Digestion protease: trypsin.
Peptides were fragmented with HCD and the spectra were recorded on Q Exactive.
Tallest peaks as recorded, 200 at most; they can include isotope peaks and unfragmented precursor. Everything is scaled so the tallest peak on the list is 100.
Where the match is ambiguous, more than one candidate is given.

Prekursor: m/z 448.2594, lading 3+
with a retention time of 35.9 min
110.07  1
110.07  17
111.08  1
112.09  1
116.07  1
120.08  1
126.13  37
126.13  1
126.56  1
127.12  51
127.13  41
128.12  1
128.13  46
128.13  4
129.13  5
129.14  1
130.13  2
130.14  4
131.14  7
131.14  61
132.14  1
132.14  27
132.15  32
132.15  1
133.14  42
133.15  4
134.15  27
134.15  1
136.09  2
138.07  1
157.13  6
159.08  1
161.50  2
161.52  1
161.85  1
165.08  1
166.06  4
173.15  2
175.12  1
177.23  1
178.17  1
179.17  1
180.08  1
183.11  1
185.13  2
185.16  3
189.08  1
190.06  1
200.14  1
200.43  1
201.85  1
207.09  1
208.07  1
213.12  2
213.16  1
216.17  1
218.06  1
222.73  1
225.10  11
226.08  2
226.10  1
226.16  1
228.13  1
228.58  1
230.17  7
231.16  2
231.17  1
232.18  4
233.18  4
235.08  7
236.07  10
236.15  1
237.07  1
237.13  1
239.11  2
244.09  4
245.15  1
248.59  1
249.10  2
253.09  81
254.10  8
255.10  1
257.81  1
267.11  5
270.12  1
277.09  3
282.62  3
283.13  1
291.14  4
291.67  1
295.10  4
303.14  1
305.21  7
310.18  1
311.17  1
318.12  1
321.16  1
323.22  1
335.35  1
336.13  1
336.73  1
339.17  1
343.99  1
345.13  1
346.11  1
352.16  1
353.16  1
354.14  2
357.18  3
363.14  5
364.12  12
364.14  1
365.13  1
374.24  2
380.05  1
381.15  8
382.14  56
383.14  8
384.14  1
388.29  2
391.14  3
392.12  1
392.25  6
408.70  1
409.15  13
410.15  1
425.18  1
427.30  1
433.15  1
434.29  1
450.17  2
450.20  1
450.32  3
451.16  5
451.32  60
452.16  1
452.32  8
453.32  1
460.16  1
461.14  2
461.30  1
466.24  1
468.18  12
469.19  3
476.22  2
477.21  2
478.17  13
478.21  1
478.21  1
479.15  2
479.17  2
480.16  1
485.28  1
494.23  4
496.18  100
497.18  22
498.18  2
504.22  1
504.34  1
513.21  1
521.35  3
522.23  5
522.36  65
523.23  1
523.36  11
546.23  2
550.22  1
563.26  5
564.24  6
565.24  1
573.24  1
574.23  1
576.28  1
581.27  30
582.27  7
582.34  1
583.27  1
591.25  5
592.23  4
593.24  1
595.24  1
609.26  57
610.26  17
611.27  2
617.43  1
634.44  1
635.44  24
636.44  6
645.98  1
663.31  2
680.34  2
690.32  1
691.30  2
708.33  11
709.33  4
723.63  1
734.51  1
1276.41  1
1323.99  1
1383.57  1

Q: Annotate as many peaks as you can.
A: 451.32 = y1; 226.16 = y1^2+; 522.36 = y2; 635.44 = y3; 734.51 = y4; 253.09 = b2; 382.14 = b3; 496.18 = b4; 248.59 = b4^2+; 609.26 = b5; 708.33 = b6; 434.29 = y1-NH3; 504.34 = y2-H2O; 617.43 = y3-H2O; 235.08 = b2-H2O; 364.12 = b3-H2O; 478.17 = b4-H2O; 479.15 = b4-NH3; 591.25 = b5-H2O; 592.23 = b5-NH3; 690.32 = b6-H2O; 691.30 = b6-NH3; 225.10 = a2; 354.14 = a3; 468.18 = a4; 581.27 = a5; 680.34 = a6; 157.13 = int IA-CO; 185.13 = int IA; 185.16 = int IV-CO; 200.14 = int NI-CO; 213.16 = int IV; 226.08 = int EN-H2O; 228.13 = int NI; 239.11 = int HE-CO; 244.09 = int EN; 249.10 = int HE-H2O; 267.11 = int HE; 339.17 = int ENI-H2O; 357.18 = int ENI; 363.14 = int HEN-H2O; 381.15 = int HEN; 494.23 = int HENI; 110.07 = immonium H; 305.21 = intact tag; 126.13 = reporter ion; 126.13 = reporter ion; 127.12 = reporter ion; 127.13 = reporter ion; 128.12 = reporter ion; 128.13 = reporter ion; 128.13 = reporter ion; 129.13 = reporter ion; 129.14 = reporter ion; 130.13 = reporter ion; 130.14 = reporter ion; 131.14 = reporter ion; 131.14 = reporter ion; 132.14 = reporter ion; 132.14 = reporter ion; 132.15 = reporter ion; 132.15 = reporter ion; 133.14 = reporter ion; 133.15 = reporter ion; 134.15 = reporter ion; 134.15 = reporter ion; 111.08 = immonium H iso1; 226.10 = a2 iso1; 254.10 = b2 iso1; 255.10 = b2 iso2; 364.14 = int HEN-H2O iso1; 365.13 = b3-H2O iso1; 383.14 = b3 iso1; 384.14 = b3 iso2; 452.32 = y1 iso1; 453.32 = y1 iso2; 469.19 = a4 iso1; 480.16 = b4-NH3 iso1; 497.18 = b4 iso1; 498.18 = b4 iso2; 523.36 = y2 iso1; 582.27 = a5 iso1; 583.27 = a5 iso2; 593.24 = b5-NH3 iso1; 610.26 = b5 iso1; 611.27 = b5 iso2; 636.44 = y3 iso1; 709.33 = b6 iso1

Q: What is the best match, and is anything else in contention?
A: {"DHENIVIAK(+304.21)": 0.99}

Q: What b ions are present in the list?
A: b2, b3, b4, b5 and b6.